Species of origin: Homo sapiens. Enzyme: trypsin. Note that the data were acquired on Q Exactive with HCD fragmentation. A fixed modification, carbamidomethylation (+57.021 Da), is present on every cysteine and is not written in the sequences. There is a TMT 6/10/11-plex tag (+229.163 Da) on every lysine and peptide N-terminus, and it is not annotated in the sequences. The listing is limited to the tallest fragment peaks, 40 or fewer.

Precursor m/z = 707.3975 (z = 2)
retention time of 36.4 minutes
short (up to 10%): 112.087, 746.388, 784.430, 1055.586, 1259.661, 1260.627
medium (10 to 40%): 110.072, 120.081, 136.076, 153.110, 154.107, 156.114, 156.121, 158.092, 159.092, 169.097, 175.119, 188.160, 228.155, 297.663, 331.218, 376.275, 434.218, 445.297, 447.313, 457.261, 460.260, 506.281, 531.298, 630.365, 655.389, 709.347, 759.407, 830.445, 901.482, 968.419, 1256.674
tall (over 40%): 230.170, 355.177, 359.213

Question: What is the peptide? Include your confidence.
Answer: ETAVEAAPALGR - high, 99%

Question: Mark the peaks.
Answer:
  230.170 tag ion
  359.213 b1
  175.119 y1
  331.218 a1
  759.407 b5
  531.298 b3
  901.482 b7
  830.445 b6
  655.389 y7
  158.092 y1-17
  630.365 b4
  460.260 b2
  1055.586 y11
  112.087 immonium R-17
  784.430 y8

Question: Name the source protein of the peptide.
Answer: Semaphorin-3B (SEMA3B, Q13214), residues 248 to 259.

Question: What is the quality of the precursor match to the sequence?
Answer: The m/z calculates to 707.3986, so the error is -1.5 ppm.

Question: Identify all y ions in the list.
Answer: y1, y7, y8 and y11.

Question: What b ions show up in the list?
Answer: b1, b2, b3, b4, b5, b6 and b7.